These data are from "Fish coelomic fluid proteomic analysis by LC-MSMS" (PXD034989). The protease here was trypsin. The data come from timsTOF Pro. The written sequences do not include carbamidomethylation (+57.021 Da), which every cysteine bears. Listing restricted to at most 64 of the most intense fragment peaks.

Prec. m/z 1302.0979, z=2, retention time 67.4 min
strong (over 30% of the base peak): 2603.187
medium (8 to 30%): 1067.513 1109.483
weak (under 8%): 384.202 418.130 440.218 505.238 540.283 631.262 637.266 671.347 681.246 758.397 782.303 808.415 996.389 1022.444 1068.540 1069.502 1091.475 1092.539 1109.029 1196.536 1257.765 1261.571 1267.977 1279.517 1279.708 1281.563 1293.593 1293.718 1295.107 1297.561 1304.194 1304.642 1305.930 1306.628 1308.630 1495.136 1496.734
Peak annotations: y6 671.347 | y10 1067.513 | y13 1306.628 | y21^2 1109.029 | b7 782.303 | b9 996.389 | b10 1109.483 | b12 1297.561 | y5-17 540.283 | b10-18 1091.475 | precursor-17^2 1293.593 | precursor 2603.187
Rank 1: SDPSMYTDVISTPAAPPDSNPEGVR
Confidence: 0.90
Modified residues: none
Bond coverage: 7 of 24
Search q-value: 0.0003
Precursor neutral mass: 2602.181 Da
Order not fixed by the main ion series: S1-S4, M5-T7, D8-V9, S11-T12, P13-A15, P16-S19, N20-R25